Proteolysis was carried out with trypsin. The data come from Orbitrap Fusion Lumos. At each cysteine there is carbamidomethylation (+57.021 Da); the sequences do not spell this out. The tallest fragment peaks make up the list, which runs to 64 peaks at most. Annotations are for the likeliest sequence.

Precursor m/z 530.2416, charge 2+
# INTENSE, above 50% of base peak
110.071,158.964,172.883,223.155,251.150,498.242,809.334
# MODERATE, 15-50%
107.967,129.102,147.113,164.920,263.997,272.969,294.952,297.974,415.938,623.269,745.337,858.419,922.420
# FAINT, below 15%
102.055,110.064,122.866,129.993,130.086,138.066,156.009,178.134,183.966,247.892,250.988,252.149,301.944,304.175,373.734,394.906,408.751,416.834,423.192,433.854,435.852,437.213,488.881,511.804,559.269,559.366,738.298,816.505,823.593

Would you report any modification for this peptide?
Yes, it carries oxidation on M7.

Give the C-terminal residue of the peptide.
K, that is, lysine.

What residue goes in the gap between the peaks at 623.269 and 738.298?
A gap of 115.029 fits aspartate (D), residue mass 115.027.

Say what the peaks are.
102.055	Imm-E
110.071	Imm-H
129.102	y1-H2O+
130.086	y1-NH3+
147.113	y1+
223.155	a2+
251.150	b2+
304.175	b3-H2O+
423.192	y3+
437.213	b4+
498.242	p-CH4SO++
559.269	y5-CH4SO+
623.269	y5+
738.298	y6+
745.337	y7-CH4SO+
809.334	y7+
858.419	y8-CH4SO+
922.420	y8+

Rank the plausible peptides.
HLADAEM[Oxidation]EK (99%)

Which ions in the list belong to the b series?
b2 and b4.

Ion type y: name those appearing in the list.
y1, y3, y5, y6, y7 and y8.

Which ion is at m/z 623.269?
The signal at m/z 623.269 is annotated y5+: the last 5 residues (AEMEK), charge 1+.

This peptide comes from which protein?
Plectin isoform X1 (plec.S, A0A8J1L4U2), residues 2999 to 3007 (other genes whose proteins hold it: 1).